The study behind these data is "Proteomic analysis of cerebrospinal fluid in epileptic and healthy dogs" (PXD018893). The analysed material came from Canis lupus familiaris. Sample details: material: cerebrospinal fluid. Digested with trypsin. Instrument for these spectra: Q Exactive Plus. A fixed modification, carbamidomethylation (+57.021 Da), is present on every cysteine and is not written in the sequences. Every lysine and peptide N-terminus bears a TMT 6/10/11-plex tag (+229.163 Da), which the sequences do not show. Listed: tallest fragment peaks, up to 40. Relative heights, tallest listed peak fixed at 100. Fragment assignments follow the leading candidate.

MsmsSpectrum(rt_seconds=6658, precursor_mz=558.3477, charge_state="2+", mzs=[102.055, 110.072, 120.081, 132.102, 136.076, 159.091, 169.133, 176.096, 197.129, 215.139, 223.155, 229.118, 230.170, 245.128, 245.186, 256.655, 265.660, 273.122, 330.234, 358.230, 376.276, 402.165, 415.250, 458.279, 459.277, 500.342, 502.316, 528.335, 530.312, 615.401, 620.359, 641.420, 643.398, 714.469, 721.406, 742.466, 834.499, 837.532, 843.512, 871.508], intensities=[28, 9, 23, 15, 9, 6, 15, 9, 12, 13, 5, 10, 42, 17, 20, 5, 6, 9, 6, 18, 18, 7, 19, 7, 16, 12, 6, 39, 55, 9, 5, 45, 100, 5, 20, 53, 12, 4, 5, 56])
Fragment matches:
132.102 → y1
245.186 → y2
358.230 → b1
459.277 → b2
530.312 → b3
643.398 → b4
742.466 → b5
871.508 → b6
330.234 → a1
502.316 → a3
615.401 → a4
714.469 → a5
843.512 → a6
229.118 → internal-VE
102.055 → imm E
230.170 → whole tag
Match: QTALVELL
Confidence: high
PTMs: only the fixed ones; Monoisotopic mass: 1114.6801 Da; Mass error: +0.7 ppm; Matched intensity: 58%; Cleavages seen: 7 of 7; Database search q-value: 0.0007; Peptide ends: one end was not made by the enzyme